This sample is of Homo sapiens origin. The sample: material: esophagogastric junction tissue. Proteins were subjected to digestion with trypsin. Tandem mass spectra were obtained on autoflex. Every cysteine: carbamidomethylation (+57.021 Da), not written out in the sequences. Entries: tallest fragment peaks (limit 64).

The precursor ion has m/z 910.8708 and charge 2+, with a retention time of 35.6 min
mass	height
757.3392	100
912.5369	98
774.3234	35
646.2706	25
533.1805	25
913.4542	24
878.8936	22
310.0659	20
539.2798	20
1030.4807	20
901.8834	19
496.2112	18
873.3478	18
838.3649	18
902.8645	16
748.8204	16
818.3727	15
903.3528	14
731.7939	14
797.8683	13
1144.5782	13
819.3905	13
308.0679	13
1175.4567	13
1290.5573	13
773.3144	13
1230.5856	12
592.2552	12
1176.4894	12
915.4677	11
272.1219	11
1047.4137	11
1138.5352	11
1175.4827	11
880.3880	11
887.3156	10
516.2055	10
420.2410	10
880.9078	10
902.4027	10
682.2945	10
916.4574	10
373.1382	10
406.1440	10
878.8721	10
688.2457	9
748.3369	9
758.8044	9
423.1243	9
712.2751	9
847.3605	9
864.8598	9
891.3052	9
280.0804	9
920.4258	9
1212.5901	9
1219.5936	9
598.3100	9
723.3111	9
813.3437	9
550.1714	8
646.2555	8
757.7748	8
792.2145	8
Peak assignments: 496.21 -> y5, 1047.41 -> y9, 1175.48 -> y10 +Q, 757.34 -> y13(2+) +PQL, 308.07 -> b2 +M[+15.9949]C, 533.18 -> b4 +PQ, 646.27 -> b5 +L, 774.32 -> b6 +Q, 902.40 -> b7 +Q, 731.79 -> b11(2+), 873.35 -> b14(2+) +GPE, 748.34 -> y13-H2O(2+), 748.82 -> y13-NH3(2+), 1176.49 -> b9-H2O, 864.86 -> b14-NH3(2+), 280.08 -> a2, 878.87 -> p-CH4SO(2+), 901.88 -> p-H2O(2+)
Interpretation: M[+15.9949]CPQLQQYEMHGPEG
Certainty: confident
Elemental formula: C75H113N21O26S3; Share of listed intensity explained: 36%; Bond coverage: 8 of 14; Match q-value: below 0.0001; Taxon: Homo sapiens; Cleavage: one end was not made by the enzyme